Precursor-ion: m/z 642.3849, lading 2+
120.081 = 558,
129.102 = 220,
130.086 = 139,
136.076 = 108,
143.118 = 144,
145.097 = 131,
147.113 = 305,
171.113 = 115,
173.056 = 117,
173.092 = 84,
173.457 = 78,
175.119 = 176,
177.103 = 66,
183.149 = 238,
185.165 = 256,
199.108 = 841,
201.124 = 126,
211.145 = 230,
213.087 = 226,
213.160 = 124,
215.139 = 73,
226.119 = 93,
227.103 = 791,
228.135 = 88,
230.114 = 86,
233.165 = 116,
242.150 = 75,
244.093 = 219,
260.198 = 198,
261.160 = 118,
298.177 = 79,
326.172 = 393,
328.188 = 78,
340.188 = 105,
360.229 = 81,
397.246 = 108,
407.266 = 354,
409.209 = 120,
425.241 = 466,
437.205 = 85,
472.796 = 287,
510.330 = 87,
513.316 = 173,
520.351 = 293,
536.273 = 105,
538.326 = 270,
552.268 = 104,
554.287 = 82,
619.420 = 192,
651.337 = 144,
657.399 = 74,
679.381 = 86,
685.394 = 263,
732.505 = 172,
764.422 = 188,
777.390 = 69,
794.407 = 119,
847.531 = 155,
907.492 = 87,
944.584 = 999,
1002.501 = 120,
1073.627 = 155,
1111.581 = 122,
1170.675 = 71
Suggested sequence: IPEPDIVIFLK 99%
PTMs: none
Formula: C63H102N12O16
Bond coverage: 10 of 10
Protein: dTMP kinase (tmk, D5RBS9)
Organism: Fusobacterium nucleatum
Precursor neutral mass: 1282.755 Da
Peaks accounted for: 147.113 y1 | 260.198 y2 | 407.266 y3 | 520.351 y4 | 619.420 y5 | 732.505 y6 | 847.531 y7 | 944.584 y8 | 472.796 y8²⁺ | 1073.627 y9 | 1170.675 y10 | 211.145 b2 | 340.188 b3 | 552.268 b5 | 764.422 b7 | 129.102 y1-H2O | 130.086 y1-NH3 | 183.149 a2 | 326.172 internal PDI | 328.188 internal DIV | 360.229 internal VIF | 425.241 internal PDIV | 538.326 internal PDIVI | 651.337 internal PEPDIV | 685.394 internal PDIVIF | 120.081 imm(F)

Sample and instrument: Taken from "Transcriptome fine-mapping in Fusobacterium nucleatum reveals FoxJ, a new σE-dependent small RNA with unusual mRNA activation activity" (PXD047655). The biological source of the sample is Fusobacterium nucleatum subsp. nucleatum ATCC 23726. Conditions of this sample: strain: ATCC 23726; material: cells; genome: NZ_CP028109.1. Cleavage enzyme: trypsin. Peptides were fragmented with HCD and the spectra were recorded on Orbitrap Fusion.